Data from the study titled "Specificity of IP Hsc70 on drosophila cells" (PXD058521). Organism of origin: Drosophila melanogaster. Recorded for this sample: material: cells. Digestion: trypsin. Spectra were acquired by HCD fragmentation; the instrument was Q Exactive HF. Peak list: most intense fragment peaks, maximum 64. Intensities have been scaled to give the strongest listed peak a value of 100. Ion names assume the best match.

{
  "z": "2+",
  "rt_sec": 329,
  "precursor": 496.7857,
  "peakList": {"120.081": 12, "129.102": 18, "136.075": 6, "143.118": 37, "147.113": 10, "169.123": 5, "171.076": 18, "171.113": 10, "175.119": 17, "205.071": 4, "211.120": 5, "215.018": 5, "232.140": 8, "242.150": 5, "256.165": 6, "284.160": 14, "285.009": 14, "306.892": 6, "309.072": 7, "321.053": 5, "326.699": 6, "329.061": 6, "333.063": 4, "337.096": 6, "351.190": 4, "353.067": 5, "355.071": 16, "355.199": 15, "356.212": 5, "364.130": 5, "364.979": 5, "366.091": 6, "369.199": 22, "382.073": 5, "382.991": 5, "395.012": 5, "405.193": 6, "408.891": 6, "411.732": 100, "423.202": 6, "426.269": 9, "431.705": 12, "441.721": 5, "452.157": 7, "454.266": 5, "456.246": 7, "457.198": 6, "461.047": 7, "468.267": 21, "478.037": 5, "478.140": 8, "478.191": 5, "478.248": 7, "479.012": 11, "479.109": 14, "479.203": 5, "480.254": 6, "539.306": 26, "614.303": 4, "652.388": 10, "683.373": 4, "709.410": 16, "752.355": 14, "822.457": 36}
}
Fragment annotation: a2 143.12; internal-P(ox)G 171.08; b2 171.11; y1 175.12; y2 232.14; internal-GLA 242.15; a3 256.17; b3 284.16; y6^2+ 326.70; y3-18 351.19; internal-P(ox)GLA 355.20; y3 369.20; y8^2+ 411.73; a5 426.27; b5 454.27; y4 468.27; y5 539.31; y6 652.39; y7 709.41; y8 822.46
Putative peptide: GLP(ox)GLAVHGR
Match probability: 90%
Next best: none
Mods: oxidation on P3; Elemental formula: C43H73N15O12; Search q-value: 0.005; Order taken from the database: G1-L2